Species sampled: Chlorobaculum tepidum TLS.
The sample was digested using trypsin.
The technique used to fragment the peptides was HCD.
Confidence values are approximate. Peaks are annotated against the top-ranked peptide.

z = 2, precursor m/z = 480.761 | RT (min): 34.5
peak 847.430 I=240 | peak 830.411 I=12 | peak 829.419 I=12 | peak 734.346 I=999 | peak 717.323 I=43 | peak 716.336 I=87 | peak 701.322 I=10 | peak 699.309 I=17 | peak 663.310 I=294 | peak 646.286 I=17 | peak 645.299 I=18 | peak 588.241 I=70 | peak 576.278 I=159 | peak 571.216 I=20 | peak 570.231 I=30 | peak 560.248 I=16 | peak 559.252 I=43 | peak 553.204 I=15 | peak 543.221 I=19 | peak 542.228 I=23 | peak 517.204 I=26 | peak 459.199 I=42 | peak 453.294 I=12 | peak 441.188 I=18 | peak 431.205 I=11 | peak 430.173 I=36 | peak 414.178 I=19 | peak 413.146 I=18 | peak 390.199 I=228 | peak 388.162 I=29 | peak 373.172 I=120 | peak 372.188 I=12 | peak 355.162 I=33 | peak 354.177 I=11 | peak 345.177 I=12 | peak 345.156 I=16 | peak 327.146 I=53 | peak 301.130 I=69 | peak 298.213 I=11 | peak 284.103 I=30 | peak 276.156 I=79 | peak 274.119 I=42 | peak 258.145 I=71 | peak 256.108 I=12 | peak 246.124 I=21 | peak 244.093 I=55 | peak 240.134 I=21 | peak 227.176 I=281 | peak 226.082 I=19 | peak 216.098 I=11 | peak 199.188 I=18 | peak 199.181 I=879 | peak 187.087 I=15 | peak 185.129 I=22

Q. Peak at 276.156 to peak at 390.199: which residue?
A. The interval measures 114.043 and matches asparagine (N), residue mass 114.043.

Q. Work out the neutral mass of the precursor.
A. Taking the proton mass 1.00728 off the m/z and then multiplying by 2 gives 959.507 Da.

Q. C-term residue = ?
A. That is lysine (K).

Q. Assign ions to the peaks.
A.
mz,ion
276.16,y_2 +EK
390.20,y_3 +N
576.28,y_4 +W
663.31,y_5 +S
734.35,y_6 +A
847.43,y_7 +L
227.18,b_2 +LL
298.21,b_3 +A
258.15,y_2-H2O
372.19,y_3-H2O
373.17,y_3-NH3
559.25,y_4-NH3
645.30,y_5-H2O
646.29,y_5-NH3
716.34,y_6-H2O
717.32,y_6-NH3
829.42,y_7-H2O
830.41,y_7-NH3
199.18,a_2
185.13,LA internal
216.10,NE-CO internal
226.08,NE-H2O internal
244.09,NE internal
246.12,SW-CO internal
256.11,SW-H2O internal
274.12,SW internal
301.13,WN internal
327.15,ASW-H2O internal
345.16,ASW internal
388.16,SWN internal
430.17,WNE internal
459.20,ASWN internal
517.20,SWNE internal

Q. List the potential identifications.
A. LLASWNEK [secure, 99%]

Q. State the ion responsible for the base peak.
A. The peak at m/z 734.346 is the ion y_6, which here means the last 6 residues (ASWNEK), charge 1+.